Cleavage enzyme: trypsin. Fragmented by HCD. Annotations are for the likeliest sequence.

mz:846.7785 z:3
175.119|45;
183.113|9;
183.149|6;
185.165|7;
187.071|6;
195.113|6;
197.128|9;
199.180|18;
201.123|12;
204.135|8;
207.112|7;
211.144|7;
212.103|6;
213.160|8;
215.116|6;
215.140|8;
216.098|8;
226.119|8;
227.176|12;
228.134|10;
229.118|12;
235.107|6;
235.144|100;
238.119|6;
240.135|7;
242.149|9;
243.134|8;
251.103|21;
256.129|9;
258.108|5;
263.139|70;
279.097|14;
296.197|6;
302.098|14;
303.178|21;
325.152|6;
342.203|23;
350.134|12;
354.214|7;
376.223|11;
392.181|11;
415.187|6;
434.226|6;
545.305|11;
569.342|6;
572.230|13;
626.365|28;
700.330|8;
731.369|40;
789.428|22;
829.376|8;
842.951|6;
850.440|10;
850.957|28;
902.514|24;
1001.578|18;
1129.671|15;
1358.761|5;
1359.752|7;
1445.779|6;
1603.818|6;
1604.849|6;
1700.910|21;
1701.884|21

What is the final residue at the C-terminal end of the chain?
Arginine, symbol R.

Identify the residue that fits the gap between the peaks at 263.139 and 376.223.
Delta = 113.084; match: leucine or isoleucine (L/I) (residue mass 113.084).

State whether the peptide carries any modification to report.
The answer is no.

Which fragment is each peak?
| m/z | ion |
|---|---|
| 175.12 | y(1) |
| 569.34 | y(5) |
| 626.37 | y(6) |
| 789.43 | y(7) |
| 902.51 | y(8) |
| 1001.58 | y(9) |
| 1129.67 | y(10) |
| 1358.76 | y(12) |
| 1445.78 | y(13) |
| 1700.91 | y(16) |
| 850.96 | y(16)++ |
| 263.14 | b(2) |
| 376.22 | b(3) |
| 354.21 | y(3)-NH3 |
| 228.13 | y(4)-NH3++ |
| 235.14 | a(2) |
| 185.17 | internal-VL-CO |
| 197.13 | internal-PV |
| 199.18 | internal-LL-CO |
| 201.12 | internal-LD-CO |
| 207.11 | internal-YA-CO |
| 213.16 | internal-VL |
| 226.12 | internal-APG |
| 227.18 | internal-LL |
| 229.12 | internal-LD |
| 235.11 | internal-YA |
| 238.12 | internal-PGT-H2O |
| 251.10 | internal-DY-CO |
| 256.13 | internal-PGT |
| 279.10 | internal-DY |
| 342.20 | internal-LLD |
| 350.13 | internal-DYA |
| 392.18 | internal-LDY |
| 572.23 | internal-PGTSND |

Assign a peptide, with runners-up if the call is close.
* YVLLDYAPGTSNDKVLYGPTPVR, 99%

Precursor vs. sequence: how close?
Referenced to the computed m/z of 846.7795, the error is -1.1 ppm.

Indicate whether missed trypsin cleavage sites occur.
The number of missed sites is 1: after K14.